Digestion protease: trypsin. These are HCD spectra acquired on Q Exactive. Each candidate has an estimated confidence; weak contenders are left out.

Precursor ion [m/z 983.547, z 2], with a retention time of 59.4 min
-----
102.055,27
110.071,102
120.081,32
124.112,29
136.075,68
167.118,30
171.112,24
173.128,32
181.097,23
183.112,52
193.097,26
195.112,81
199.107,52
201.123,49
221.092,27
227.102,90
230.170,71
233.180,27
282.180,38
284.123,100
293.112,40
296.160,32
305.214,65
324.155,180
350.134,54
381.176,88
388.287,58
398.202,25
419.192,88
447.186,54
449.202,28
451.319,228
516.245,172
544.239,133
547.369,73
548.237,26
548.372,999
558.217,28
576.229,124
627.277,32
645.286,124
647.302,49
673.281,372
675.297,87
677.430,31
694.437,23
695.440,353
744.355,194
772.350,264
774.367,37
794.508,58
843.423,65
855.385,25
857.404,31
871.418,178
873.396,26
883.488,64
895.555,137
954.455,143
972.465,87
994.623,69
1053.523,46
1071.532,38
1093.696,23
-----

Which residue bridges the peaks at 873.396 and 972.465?
It works out to 99.069, which fits valine (V) (residue mass 99.068).

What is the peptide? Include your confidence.
VTPPEGYEVVTVFPK(tmtpro)
Match probability: 99%

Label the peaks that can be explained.
imm. E = 102.055; imm. F = 120.081; imm. Y = 136.075; int PP-28 = 167.118; int TP-28 = 171.112; a(2) = 173.128; int TP-18 = 181.097; b(2)-18 = 183.112; int GY-28 = 193.097; int PP = 195.112; int TP = 199.107; b(2) = 201.123; int GY = 221.092; int PE = 227.102; int PEG = 284.123; int YE = 293.112; int TPP = 296.160; whole tag = 305.214; int PPE = 324.155; int EGY = 350.134; int PPEG = 381.176; int PEGY = 447.186; int GYEV = 449.202; y(1) = 451.319; int PPEGY = 544.239; y(2) = 548.372; int PEGYE = 576.229; int PPEGYE = 673.281; int PEGYEV = 675.297; y(3)-18 = 677.430; y(3) = 695.440; b(7) = 744.355; y(4) = 794.508; b(8)-18 = 855.385; b(8) = 873.396; y(13)^2+ = 883.488; y(5) = 895.555; b(9)-18 = 954.455; b(9) = 972.465; y(6) = 994.623; b(10)-18 = 1053.523; b(10) = 1071.532; y(7) = 1093.696

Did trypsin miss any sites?
No site was missed.

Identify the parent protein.
PDZ and LIM domain protein 1 (PDLIM1, O00151), residues 315 to 329.

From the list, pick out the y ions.
y1, y2, y3, y4, y5, y6, y7 and y13.